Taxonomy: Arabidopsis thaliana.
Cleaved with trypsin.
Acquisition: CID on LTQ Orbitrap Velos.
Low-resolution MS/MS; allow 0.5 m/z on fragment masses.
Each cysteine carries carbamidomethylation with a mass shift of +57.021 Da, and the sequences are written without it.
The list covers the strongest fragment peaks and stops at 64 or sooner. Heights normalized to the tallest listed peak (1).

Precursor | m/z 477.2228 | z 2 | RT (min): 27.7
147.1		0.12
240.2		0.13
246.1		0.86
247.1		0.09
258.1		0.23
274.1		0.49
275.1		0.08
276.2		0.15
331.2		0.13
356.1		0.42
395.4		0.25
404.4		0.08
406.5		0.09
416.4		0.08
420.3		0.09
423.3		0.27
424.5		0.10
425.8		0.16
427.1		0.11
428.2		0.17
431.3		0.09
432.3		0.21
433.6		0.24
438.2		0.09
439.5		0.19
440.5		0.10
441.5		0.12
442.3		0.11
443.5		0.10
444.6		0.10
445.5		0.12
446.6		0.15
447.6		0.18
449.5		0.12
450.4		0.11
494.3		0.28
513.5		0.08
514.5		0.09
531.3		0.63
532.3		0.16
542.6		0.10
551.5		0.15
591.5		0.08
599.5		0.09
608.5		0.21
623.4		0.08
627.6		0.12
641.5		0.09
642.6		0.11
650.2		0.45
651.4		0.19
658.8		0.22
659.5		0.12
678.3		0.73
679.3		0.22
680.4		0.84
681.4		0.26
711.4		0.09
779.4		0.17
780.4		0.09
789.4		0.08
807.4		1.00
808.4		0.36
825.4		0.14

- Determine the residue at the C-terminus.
  Arginine, R.

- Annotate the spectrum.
  y6 678.3
y5 531.3
b3-H2O 258.1
y6 M+1 679.3
y7 or b8 779.4
y5 M+1 532.3
b3 or y2 276.2
a2 147.1
y4-H2O 416.4

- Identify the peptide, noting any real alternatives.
  SSTM[Oxidation]PASTR (confidence 0.99)